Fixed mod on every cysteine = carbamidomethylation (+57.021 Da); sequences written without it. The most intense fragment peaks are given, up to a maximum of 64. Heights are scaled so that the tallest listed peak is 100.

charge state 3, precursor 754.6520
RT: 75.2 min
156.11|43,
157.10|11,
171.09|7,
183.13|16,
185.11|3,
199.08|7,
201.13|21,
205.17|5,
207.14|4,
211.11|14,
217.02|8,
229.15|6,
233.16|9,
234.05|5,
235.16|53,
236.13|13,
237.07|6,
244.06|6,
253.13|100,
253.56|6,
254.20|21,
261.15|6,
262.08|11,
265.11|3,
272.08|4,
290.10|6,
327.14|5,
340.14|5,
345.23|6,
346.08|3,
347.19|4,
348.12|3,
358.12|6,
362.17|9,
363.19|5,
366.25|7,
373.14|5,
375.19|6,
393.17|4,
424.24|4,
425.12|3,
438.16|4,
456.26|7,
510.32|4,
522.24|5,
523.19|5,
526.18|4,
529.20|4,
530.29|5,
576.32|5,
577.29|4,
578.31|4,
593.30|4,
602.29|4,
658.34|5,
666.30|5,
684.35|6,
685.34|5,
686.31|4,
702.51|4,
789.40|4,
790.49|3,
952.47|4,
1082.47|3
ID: EVECTTYSEICTMEYIPH, probability 0.90; alternatively EVECTTYSEICTMEYLPH, probability 0.10
Formula: C96H144N22O35S3
Calculated mass: 2260.9327 Da
Error: +0.7 ppm
Intensity explained: 47%
Cleavages seen: 8 of 17
Neutral mass: 2260.934 Da
Order not fixed by the main ion series: E1-V2, C4-T12
Fragment assignments under the best match: y1 at 156.11, a2 at 201.13, b2-H2O at 211.11, b2 at 229.15, y2-H2O at 235.16, y2 at 253.13, b3-H2O at 340.14, b3 at 358.12, y3 at 366.25, y4 at 529.20, y5 at 658.34, y6 at 789.40

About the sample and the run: The sample was digested using trypsin. Fragmentation mode: HCD. Fragment masses are of low resolution, good to about 0.5 m/z.